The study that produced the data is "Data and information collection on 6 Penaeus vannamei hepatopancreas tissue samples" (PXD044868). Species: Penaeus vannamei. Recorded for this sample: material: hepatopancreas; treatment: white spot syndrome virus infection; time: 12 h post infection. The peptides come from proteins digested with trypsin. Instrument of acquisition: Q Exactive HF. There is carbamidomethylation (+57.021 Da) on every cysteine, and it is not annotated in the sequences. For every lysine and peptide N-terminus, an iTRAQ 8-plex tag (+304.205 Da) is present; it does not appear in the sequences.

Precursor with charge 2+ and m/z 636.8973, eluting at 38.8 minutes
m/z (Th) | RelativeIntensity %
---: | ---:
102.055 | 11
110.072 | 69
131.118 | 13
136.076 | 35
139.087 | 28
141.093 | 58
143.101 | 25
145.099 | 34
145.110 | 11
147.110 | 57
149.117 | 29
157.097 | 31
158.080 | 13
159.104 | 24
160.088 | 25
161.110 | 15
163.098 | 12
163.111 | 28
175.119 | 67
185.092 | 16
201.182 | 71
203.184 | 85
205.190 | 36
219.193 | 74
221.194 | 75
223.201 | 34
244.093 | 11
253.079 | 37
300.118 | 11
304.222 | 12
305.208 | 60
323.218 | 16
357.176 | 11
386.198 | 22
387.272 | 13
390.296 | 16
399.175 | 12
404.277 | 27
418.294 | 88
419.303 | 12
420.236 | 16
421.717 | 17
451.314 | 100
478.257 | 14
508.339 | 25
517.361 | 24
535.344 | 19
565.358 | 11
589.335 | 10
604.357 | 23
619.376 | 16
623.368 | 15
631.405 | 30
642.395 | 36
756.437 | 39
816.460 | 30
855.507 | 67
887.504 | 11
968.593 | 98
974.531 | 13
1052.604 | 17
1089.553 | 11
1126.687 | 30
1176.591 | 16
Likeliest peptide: LVNPVLSAR - tentative; or IVNPVLSAR - tentative
The sequence fits with Ile and with Leu.
Identified fragments, assuming the first: 175.119 = y(1), 418.294 = b(1), 517.361 = b(2), 631.405 = b(3), 642.395 = y(6), 756.437 = y(7), 855.507 = y(8)